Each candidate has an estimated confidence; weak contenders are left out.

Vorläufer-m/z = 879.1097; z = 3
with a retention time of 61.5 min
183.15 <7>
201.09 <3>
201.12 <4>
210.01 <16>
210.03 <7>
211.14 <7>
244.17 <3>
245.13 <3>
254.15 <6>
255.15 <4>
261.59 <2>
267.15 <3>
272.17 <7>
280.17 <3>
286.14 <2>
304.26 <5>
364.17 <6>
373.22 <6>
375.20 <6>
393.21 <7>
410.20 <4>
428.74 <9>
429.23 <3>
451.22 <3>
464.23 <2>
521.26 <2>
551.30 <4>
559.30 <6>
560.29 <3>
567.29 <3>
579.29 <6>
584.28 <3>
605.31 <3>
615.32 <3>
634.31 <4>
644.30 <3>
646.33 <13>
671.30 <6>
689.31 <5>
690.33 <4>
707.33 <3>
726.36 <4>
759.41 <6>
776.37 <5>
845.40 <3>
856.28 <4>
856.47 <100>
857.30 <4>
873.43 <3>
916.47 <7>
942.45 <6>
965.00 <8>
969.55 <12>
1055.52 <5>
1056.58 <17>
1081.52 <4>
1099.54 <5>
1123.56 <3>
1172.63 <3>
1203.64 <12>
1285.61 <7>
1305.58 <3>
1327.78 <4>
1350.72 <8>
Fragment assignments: y7 = 856.47 | y9 = 1056.58 | y5 = 646.33 | y10 = 1203.64 | y8 = 969.55 | y7 2+ = 428.74 | y16 2+ = 965.00 | y11 = 1350.72 | y15 2+ = 916.47 | int. LP-CO = 183.15 | int. PPPT = 393.21 | b13 = 1285.61 | y2 = 272.17 | int. LP = 211.14 | y4 = 559.30 | b3-H2O = 254.15 | y6 = 759.41 | y3 = 373.22 | int. PPPTW = 579.29 | b12 = 1099.54 | b8-H2O = 689.31 | int. PPTWFF = 776.37 | int. SL = 201.12 | int. PPPTWF = 726.36 | b12-H2O = 1081.52 | y2-NH3 = 255.15 | prec-NH3 3+ = 873.43 | b8 = 707.33 | a3 = 244.17
Candidates:
- ASLSSSSSPPPTWFFSLPLSWTPR	99%
Elemental formula: C124H179N29O35
Calculated mass: 2634.3118 Da
Error: -1.7 ppm
Measured neutral mass: 2634.307 Da
Order taken from the database: A1-S8, P10-T12, P23-R24

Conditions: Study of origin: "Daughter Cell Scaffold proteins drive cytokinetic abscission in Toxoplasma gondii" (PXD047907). Species sampled: Toxoplasma gondii GT1. The study characterises Daughter Cell Scaffold proteins (DCS1, DCS2, PP2A-B2/DCS3) needed for cytokinetic abscission in Toxoplasma gondii tachyzoites. HA-tagged auxin-degradable strains and the parental Tir1 strain were used in anti-HA co-immunoprecipitations, with input and bound fractions analysed by mass spectrometry to find interacting partners. Sample conditions: material: tachyzoites. The enzyme used for digestion was trypsin. The instrument in this experiment was Q Exactive.